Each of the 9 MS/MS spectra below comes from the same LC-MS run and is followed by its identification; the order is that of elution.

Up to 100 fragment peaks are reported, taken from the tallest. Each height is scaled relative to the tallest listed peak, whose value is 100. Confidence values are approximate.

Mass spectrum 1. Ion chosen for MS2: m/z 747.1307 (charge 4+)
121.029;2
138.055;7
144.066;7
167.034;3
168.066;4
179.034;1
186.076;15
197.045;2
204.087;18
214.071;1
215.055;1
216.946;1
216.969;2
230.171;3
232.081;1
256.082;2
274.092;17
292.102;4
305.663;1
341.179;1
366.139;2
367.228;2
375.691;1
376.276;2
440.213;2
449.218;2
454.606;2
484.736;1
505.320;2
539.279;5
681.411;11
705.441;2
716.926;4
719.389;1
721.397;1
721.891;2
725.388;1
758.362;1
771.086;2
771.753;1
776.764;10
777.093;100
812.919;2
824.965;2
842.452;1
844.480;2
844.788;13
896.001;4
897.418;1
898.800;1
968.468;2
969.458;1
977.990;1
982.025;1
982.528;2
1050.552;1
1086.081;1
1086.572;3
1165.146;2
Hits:
1. [+229.1629]-HGDAASEAPSK[+229.1629]DTVEK[+229.1629] with O-linked sugar of composition HexNAc1Hex1NeuAc1 (+656.228 Da) (unlocalised) (strong)
Explained peaks:
- 138.055: HexNAc fragment
- 144.066: HexNAc fragment
- 168.066: HexNAc-2H2O
- 186.076: HexNAc-H2O
- 204.087: HexNAc
- 230.171: whole tag
- 274.092: NeuAc-H2O
- 292.102: NeuAc
- 305.663: b4²⁺
- 341.179: b5²⁺
- 366.139: HexHexNAc
- 367.228: b1
- 375.691: b6-H2O²⁺
- 376.276: y1
- 440.213: b7-H2O²⁺
- 449.218: b7²⁺
- 454.606: y8³⁺
- 484.736: b8²⁺
- 505.320: y2
- 539.279: b3
- 681.411: y8²⁺
- 705.441: y4
- 716.926: y9²⁺
- 777.093: Y0³⁺
- 812.919: b12²⁺
- 824.965: y11²⁺
- 844.788: Y1³⁺
- 896.001: y13²⁺
- 897.418: b7
- 968.468: b8
- 982.025: y15²⁺
- 982.528: y15²⁺ M+1
- 1165.146: Y0²⁺

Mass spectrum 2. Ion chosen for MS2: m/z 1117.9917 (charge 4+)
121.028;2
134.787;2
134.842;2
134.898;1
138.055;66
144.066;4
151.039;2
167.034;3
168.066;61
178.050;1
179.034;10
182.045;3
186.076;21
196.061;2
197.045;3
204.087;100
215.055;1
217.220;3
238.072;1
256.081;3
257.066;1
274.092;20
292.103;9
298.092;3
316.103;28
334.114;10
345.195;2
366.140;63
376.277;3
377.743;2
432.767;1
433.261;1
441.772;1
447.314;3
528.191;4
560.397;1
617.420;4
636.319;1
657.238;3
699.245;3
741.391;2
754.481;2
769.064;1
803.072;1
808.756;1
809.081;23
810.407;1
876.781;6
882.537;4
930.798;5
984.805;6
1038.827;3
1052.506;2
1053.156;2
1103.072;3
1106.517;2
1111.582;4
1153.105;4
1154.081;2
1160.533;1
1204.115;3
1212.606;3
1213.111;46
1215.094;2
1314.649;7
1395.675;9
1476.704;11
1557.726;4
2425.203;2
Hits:
1. [+229.1629]-DAGYTN[+2245.7990]ATTTDQHGLAK[+229.1629] at M+1 (strong)
Explained peaks:
- 138.055: HexNAc fragment
- 144.066: HexNAc fragment
- 168.066: HexNAc-2H2O
- 186.076: HexNAc-H2O
- 204.087: HexNAc
- 274.092: NeuAc-H2O
- 292.103: NeuAc
- 345.195: b1
- 366.140: HexHexNAc
- 376.277: y1
- 377.743: y5²⁺
- 433.261: y6-NH3²⁺
- 441.772: y6²⁺
- 447.314: y2
- 528.191: Hex2HexNAc
- 560.397: y3
- 617.420: y4
- 636.319: b4
- 657.238: HexHexNAcNeuAc
- 741.391: Y0³⁺
- 754.481: y5
- 809.081: Y1³⁺
- 876.781: Y2³⁺
- 882.537: y6
- 930.798: Y3³⁺
- 984.805: Y4³⁺
- 1038.827: Y5³⁺
- 1111.582: Y0²⁺
- 1213.111: Y1²⁺
- 1314.649: Y2²⁺
- 1395.675: Y3²⁺
- 1476.704: Y4²⁺
- 1557.726: Y5²⁺

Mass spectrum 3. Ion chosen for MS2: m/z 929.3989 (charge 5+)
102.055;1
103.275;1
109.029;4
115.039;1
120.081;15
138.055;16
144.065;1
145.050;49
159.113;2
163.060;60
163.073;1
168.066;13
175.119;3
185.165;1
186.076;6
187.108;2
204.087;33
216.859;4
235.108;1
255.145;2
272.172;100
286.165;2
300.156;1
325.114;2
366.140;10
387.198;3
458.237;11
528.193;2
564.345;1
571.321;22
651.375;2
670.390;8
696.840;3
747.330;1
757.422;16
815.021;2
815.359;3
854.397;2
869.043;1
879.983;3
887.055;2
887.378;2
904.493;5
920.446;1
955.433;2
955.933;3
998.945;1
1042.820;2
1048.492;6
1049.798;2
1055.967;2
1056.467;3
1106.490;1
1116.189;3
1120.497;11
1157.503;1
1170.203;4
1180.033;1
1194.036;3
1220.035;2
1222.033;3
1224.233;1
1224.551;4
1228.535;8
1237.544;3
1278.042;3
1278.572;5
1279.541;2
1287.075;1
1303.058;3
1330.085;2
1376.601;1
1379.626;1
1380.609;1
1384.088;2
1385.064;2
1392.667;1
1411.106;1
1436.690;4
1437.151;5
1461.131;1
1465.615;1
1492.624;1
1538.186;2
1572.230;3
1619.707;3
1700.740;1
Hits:
1. [+229.1629]-HNN[+1702.5813]DTQHIWESDSNEFSVIADPR (strong)
Explained peaks:
- 102.055: imm E
- 120.081: imm F
- 138.055: HexNAc fragment
- 144.065: HexNAc fragment
- 159.113: int SV-CO
- 168.066: HexNAc-2H2O
- 175.119: y1
- 186.076: HexNAc-H2O
- 187.108: int SV
- 204.087: HexNAc
- 235.108: int FS
- 255.145: y2-NH3
- 272.172: y2
- 286.165: y5²⁺
- 300.156: int IAD
- 366.140: HexHexNAc
- 387.198: y3
- 458.237: y4
- 528.193: Hex2HexNAc
- 571.321: y5
- 670.390: y6
- 757.422: y7
- 904.493: y8
- 1048.492: Y1³⁺
- 1116.189: Y2³⁺
- 1170.203: Y3³⁺
- 1278.572: y22-H2O²⁺
- 1572.230: Y1²⁺

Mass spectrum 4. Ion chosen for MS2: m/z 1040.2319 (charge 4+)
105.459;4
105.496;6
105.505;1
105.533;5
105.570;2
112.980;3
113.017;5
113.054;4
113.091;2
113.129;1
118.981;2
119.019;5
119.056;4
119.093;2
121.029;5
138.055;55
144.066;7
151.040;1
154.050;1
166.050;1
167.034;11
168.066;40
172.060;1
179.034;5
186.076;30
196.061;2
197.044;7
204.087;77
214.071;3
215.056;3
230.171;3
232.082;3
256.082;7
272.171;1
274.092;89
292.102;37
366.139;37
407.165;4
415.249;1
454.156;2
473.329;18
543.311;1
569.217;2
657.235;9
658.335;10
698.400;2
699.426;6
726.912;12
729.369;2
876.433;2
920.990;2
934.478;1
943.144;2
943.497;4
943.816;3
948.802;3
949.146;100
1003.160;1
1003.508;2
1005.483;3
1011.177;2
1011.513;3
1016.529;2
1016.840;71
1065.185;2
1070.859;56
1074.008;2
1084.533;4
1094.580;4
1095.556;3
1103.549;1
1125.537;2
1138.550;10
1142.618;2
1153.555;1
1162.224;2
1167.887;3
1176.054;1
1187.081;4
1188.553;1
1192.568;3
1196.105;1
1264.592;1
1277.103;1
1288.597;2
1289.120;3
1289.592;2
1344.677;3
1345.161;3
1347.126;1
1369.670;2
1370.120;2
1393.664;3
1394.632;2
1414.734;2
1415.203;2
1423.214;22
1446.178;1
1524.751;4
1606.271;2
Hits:
1. [+229.1629]-GQQDAFEGTTEGPRPQAFPEPK[+229.1629] with O-linked sugar of composition HexNAc2Hex2NeuAc2 (+1312.455 Da); the site is not settled (strong)
Explained peaks:
- 138.055: HexNAc fragment
- 144.066: HexNAc fragment
- 168.066: HexNAc-2H2O
- 186.076: HexNAc-H2O
- 204.087: HexNAc
- 230.171: whole tag
- 274.092: NeuAc-H2O
- 292.102: NeuAc
- 366.139: HexHexNAc
- 415.249: b2
- 473.329: y2
- 543.311: b3
- 657.235: HexHexNAcNeuAc
- 658.335: b4
- 698.400: y10²⁺
- 699.426: y4
- 726.912: y11²⁺
- 729.369: b5
- 876.433: b6
- 920.990: y15²⁺
- 949.146: Y0³⁺
- 1005.483: b7
- 1016.840: Y1³⁺
- 1074.008: b18²⁺
- 1094.580: y18²⁺
- 1187.081: b20²⁺
- 1264.592: b10
- 1393.664: b11
- 1423.214: Y0²⁺
- 1524.751: Y1²⁺

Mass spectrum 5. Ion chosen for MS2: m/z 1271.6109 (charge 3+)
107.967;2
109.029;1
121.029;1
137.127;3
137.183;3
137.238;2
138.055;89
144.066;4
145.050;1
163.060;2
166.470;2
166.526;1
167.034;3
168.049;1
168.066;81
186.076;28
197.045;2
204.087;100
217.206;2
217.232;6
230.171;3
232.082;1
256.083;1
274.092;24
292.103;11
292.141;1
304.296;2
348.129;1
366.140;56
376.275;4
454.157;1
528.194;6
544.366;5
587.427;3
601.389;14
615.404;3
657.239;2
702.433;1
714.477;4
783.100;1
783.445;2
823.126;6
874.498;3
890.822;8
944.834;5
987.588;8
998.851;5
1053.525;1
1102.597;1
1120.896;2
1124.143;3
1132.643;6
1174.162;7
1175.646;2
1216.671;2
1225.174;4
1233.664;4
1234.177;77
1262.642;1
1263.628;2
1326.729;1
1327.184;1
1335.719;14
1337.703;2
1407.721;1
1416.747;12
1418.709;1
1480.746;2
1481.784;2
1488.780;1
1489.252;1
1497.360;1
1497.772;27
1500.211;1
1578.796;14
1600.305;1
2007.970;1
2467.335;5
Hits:
1. [+229.1629]-K[+229.1629]N[+1548.5448]STLC[+57.0215]DLC[+57.0215]IGPAK[+229.1629] (strong)
Explained peaks:
- 138.055: HexNAc fragment
- 144.066: HexNAc fragment
- 168.066: HexNAc-2H2O
- 186.076: HexNAc-H2O
- 204.087: HexNAc
- 230.171: whole tag
- 274.092: NeuAc-H2O
- 292.103: NeuAc
- 366.140: HexHexNAc
- 376.275: y1
- 528.194: Hex2HexNAc
- 544.366: y3
- 587.427: b1
- 601.389: y4
- 657.239: HexHexNAcNeuAc
- 714.477: y5
- 823.126: Y1³⁺
- 874.498: y6
- 890.822: Y2³⁺
- 944.834: Y3³⁺
- 987.588: y7
- 998.851: Y4³⁺
- 1102.597: y8
- 1132.643: Y0²⁺
- 1234.177: Y1²⁺
- 1262.642: y9
- 1335.719: Y2²⁺
- 1416.747: Y3²⁺
- 1497.772: Y4²⁺
- 1578.796: Y5²⁺
- 2467.335: Y1

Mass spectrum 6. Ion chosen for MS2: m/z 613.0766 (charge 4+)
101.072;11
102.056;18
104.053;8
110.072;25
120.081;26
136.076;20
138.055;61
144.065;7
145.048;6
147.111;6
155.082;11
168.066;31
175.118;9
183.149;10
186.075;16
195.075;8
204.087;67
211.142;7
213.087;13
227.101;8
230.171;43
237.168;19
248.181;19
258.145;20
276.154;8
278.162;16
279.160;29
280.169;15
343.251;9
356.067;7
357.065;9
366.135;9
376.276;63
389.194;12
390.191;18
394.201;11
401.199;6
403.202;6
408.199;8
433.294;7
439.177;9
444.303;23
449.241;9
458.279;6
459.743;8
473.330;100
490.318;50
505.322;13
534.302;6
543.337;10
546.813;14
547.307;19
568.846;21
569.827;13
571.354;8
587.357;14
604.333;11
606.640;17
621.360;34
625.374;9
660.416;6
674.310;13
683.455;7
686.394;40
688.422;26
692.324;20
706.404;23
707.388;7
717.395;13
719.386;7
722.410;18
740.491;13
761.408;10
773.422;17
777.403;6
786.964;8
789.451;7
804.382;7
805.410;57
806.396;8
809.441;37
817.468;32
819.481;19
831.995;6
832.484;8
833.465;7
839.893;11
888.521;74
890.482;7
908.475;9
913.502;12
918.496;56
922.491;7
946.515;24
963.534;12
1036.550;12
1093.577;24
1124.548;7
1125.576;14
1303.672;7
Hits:
1. [+229.1629]-NLTFQGPLPK[+229.1629], glycosylated (about 876 Da of glycan, composition uncertain) (strong)
Explained peaks:
- 101.072: imm Q
- 120.081: imm F
- 138.055: HexNAc fragment
- 144.065: HexNAc fragment
- 168.066: HexNAc-2H2O
- 186.075: HexNAc-H2O
- 204.087: HexNAc
- 230.171: whole tag
- 237.168: y2²⁺
- 366.135: HexHexNAc
- 376.276: y1
- 473.330: y2
- 683.455: y4
- 740.491: y5
- 786.964: Y0²⁺
- 833.465: b5
- 888.521: Y1²⁺
- 890.482: b6

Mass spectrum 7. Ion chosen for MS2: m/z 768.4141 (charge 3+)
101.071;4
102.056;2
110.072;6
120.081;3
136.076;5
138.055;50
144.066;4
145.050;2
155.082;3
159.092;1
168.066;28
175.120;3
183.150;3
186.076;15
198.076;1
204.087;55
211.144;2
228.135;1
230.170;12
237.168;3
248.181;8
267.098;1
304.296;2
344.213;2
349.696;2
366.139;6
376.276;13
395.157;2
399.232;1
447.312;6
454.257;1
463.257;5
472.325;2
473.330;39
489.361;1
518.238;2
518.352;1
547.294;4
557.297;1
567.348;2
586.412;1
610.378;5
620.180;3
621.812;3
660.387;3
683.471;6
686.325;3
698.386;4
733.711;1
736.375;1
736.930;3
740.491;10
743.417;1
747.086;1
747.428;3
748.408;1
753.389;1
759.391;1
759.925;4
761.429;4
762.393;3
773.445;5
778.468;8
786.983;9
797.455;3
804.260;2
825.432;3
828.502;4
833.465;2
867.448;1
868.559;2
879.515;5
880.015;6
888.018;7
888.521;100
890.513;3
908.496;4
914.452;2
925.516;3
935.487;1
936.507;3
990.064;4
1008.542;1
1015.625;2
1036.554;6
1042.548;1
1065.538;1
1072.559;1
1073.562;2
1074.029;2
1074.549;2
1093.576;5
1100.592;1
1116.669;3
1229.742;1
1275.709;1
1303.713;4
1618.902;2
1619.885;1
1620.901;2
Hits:
1. [+229.1629]-N[+730.2644]LTFQGPLPK[+229.1629] (strong)
Explained peaks:
- 101.071: imm Q
- 120.081: imm F
- 138.055: HexNAc fragment
- 144.066: HexNAc fragment
- 155.082: int GP
- 168.066: HexNAc-2H2O
- 183.150: int PL-CO
- 186.076: HexNAc-H2O
- 204.087: HexNAc
- 211.144: int PL
- 230.170: whole tag
- 237.168: y2²⁺
- 344.213: b1
- 366.139: HexHexNAc
- 376.276: y1
- 473.330: y2
- 586.412: y3
- 660.387: Y2³⁺
- 683.471: y4
- 740.491: y5
- 786.983: Y0²⁺
- 833.465: b5
- 868.559: y6
- 888.521: Y1²⁺
- 990.064: Y2²⁺
- 1015.625: y7
- 1116.669: y8
- 1229.742: y9

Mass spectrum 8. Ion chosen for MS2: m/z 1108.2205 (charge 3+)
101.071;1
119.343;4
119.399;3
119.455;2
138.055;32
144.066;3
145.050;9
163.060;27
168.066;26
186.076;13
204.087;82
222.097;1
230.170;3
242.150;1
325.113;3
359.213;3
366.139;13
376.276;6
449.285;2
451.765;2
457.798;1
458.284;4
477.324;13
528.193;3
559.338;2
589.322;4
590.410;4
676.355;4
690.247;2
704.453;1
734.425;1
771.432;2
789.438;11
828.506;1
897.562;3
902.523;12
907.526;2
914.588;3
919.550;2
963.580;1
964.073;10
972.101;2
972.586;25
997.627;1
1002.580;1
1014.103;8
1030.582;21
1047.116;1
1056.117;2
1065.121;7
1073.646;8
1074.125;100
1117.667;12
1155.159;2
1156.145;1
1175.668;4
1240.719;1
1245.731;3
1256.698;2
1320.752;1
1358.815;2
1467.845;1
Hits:
1. [+229.1629]-EVMSLLQPLN[+1378.4757]ITK[+229.1629] (strong)
Explained peaks:
- 101.071: imm Q
- 138.055: HexNAc fragment
- 144.066: HexNAc fragment
- 168.066: HexNAc-2H2O
- 186.076: HexNAc-H2O
- 204.087: HexNAc
- 230.170: whole tag
- 242.150: int LQ
- 359.213: b1
- 366.139: HexHexNAc
- 376.276: y1
- 449.285: y6-NH3²⁺
- 457.798: y6²⁺
- 458.284: b2
- 477.324: y2
- 528.193: Hex2HexNAc
- 589.322: b3
- 590.410: y3
- 676.355: b4
- 704.453: y4
- 771.432: b5-H2O
- 789.438: b5
- 897.562: y6-NH3
- 902.523: b6
- 914.588: y6
- 972.586: Y0²⁺
- 1030.582: b7
- 1074.125: Y1²⁺
- 1175.668: Y2²⁺
- 1240.719: b9
- 1256.698: Y3²⁺
- 1467.845: b11

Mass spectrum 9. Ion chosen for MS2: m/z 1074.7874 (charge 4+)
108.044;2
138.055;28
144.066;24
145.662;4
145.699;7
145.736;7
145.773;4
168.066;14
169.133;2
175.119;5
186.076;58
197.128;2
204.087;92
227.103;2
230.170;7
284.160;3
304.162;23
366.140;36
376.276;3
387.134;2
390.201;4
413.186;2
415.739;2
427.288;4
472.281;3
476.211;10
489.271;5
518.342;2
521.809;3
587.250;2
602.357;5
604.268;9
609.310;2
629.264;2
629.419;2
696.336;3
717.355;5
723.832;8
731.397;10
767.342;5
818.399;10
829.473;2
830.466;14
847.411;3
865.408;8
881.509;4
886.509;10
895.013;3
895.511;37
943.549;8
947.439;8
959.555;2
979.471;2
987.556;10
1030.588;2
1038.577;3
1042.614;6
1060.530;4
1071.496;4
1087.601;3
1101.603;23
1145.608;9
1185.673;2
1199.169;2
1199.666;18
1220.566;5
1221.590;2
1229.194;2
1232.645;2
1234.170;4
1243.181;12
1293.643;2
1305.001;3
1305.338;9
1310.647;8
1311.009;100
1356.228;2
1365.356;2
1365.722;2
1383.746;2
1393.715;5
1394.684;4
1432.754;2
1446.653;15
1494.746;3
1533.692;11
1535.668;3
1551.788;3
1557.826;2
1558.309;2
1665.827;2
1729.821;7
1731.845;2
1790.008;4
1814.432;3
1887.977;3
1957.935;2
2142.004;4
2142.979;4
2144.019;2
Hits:
1. [+229.1629]-C[+57.0215]VLEVISDSLSK[+229.1629]PSPMPVSPEC[+57.0215]LETLQGDER with O-linked sugar of composition HexNAc1Hex1 (+365.132 Da) (unlocalised) (strong)
Explained peaks:
- 138.055: HexNAc fragment
- 144.066: HexNAc fragment
- 168.066: HexNAc-2H2O
- 169.133: int PV-CO
- 175.119: y1
- 186.076: HexNAc-H2O
- 197.128: int PV
- 204.087: HexNAc
- 227.103: int PE
- 230.170: whole tag
- 284.160: int PVS
- 304.162: y2
- 366.140: HexHexNAc
- 387.134: int PEC[+57.0215]
- 390.201: b1
- 413.186: int PSPM
- 476.211: y4
- 489.271: b2
- 587.250: y5-NH3
- 602.357: b3
- 604.268: y5
- 609.310: int PSPMPV
- 629.264: int PEC[+57.0215]LE
- 717.355: y6
- 723.832: y12²⁺
- 731.397: b4
- 767.342: y13²⁺
- 818.399: y7
- 830.466: b5
- 865.408: y15²⁺
- 886.509: b12-H2O²⁺
- 895.511: b12²⁺
- 943.549: b6
- 947.439: y8
- 979.471: y17²⁺
- 987.556: b14²⁺
- 1030.588: b7
- 1060.530: y9
- 1071.496: y19²⁺
- 1101.603: b16²⁺
- 1145.608: b8
- 1199.666: b18²⁺
- 1220.566: y10
- 1232.645: b9
- 1234.170: b19-H2O²⁺
- 1243.181: b19²⁺
- 1293.643: y21²⁺
- 1311.009: Y0³⁺
- 1356.228: b21²⁺
- 1393.715: y23²⁺
- 1432.754: b11
- 1446.653: y12
- 1494.746: y25²⁺
- 1533.692: y13
- 1729.821: y15
- 1790.008: b12
- 1814.432: b29²⁺
- 2142.004: y19

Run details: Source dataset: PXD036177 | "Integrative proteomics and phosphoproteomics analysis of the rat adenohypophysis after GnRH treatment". The sample originates from Rattus norvegicus. Sample details: material: adenohypophysis; multiplexed conditions: negative control and GnRH (gonadorelin) treated. Protein digestion was performed with trypsin. Which instrument and fragmentation? Q Exactive HF and HCD.